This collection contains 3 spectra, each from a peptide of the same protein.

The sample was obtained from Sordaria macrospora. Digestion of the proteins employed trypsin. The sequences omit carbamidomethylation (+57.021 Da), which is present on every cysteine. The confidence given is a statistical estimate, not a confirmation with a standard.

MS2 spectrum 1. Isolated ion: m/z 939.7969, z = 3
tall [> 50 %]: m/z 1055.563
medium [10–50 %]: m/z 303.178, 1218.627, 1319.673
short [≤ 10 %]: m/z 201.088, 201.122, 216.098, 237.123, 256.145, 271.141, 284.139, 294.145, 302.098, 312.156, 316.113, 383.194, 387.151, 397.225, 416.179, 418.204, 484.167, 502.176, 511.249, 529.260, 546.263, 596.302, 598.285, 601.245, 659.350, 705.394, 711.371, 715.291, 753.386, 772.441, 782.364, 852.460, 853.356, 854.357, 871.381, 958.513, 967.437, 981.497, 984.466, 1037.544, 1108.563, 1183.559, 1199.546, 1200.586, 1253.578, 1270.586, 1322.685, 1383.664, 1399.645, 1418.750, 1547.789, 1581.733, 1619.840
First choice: AEDADVNGVLSQAEVTYPWLLQDGAR, confident
Fragment matches:
- 201.088: b2
- 201.122: int(LS)
- 216.098: int(SQ)
- 256.145: int(PW-CO)
- 271.141: int(VNG)
- 284.139: int(PW)
- 302.098: int(DAD)
- 303.178: y3
- 316.113: b3
- 387.151: b4
- 397.225: int(PWL)
- 416.179: int(SQAE)
- 418.204: y4
- 484.167: b5-H2O
- 502.176: b5
- 546.263: y5
- 601.245: b6
- 659.350: y6
- 715.291: b7
- 772.441: y7
- 854.357: b9-NH3
- 871.381: b9
- 958.513: y8
- 967.437: b10-NH3
- 984.466: b10
- 1037.544: y9-H2O
- 1055.563: y9
- 1199.546: b12
- 1218.627: y10
- 1253.578: b13-NH3
- 1270.586: b13
- 1319.673: y11
- 1399.645: b14
- 1418.750: y12
- 1547.789: y13
- 1581.733: b16-H2O

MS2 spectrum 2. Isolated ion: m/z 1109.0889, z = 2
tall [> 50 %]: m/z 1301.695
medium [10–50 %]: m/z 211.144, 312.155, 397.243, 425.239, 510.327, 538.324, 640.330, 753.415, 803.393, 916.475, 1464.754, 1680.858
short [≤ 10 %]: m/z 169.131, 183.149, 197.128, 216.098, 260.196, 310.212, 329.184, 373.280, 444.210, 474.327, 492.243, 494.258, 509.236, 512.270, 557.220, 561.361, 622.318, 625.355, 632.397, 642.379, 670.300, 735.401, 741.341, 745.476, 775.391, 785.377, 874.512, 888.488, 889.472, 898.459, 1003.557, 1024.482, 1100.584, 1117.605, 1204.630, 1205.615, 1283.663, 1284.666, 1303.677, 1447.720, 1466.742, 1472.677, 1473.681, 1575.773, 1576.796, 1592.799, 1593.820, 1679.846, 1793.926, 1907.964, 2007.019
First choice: IPVDLSQYPSNEELASTLLK, confident
Fragment matches:
- 183.149: a2
- 197.128: int(PV)
- 211.144: b2
- 216.098: int(SQ)
- 260.196: y2
- 310.212: b3
- 312.155: int(PVD)
- 329.184: int(LSQ)
- 373.280: y3
- 397.243: a4
- 425.239: b4
- 444.210: int(DLSQ)
- 474.327: y4
- 492.243: int(LSQY)
- 510.327: a5
- 512.270: int(PVDLS)
- 538.324: b5
- 557.220: int(PSNEE)
- 561.361: y5
- 625.355: b6
- 632.397: y6
- 640.330: int(PVDLSQ)
- 670.300: int(PSNEEL)
- 735.401: b7-H2O
- 745.476: y7
- 753.415: b7
- 874.512: y8
- 898.459: b8-H2O
- 916.475: b8
- 1003.557: y9
- 1117.605: y10
- 1204.630: y11
- 1284.666: y12-NH3
- 1301.695: y12
- 1447.720: y13-NH3
- 1464.754: y13
- 1472.677: b13
- 1473.681: b13+i
- 1575.773: y14-NH3
- 1592.799: y14
- 1679.846: y15
- 1907.964: y17
- 2007.019: y18

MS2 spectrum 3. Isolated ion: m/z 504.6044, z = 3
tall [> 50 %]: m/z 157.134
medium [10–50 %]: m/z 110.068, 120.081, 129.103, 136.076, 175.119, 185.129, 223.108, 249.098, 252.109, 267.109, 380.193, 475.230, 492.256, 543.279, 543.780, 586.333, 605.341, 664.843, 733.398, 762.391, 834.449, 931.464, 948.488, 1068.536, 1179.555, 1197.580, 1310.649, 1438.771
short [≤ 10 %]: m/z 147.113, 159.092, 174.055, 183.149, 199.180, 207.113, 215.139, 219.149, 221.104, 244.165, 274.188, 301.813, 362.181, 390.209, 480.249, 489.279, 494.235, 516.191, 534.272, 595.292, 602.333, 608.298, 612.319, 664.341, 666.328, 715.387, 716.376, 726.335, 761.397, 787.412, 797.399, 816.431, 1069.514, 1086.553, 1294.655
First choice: ALIEHNTQIW[+31.9898]VR, probable
Fragment matches:
- 157.134: a2
- 159.092: immonium W
- 175.119: y1
- 185.129: b2
- 249.098: int(EH-H2O)
- 252.109: int(HN)
- 267.109: int(EH)
- 274.188: y2
- 362.181: int(IEH-H2O)
- 380.193: int(IEH)
- 390.209: b7^2
- 475.230: y3-NH3
- 492.256: y3
- 494.235: int(IEHN)
- 534.272: y8-H2O^2
- 543.279: y8^2
- 605.341: y4
- 664.341: y10^2
- 716.376: y5-NH3
- 733.398: y5
- 761.397: b7-H2O
- 816.431: y6-H2O
- 834.449: y6
- 931.464: y7-NH3
- 948.488: y7
- 1310.649: y10-NH3

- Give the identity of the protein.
  ATP citrate synthase (acl2, A0A8S8ZNP2).

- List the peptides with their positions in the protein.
  AEDADVNGVLSQAEVTYPWLLQDGAR (48-73), IPVDLSQYPSNEELASTLLK (173-192), ALIEHNTQIWVR (420-431).

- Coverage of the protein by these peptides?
  Residues covered: 58; residues in the protein: 487; coverage: 12%.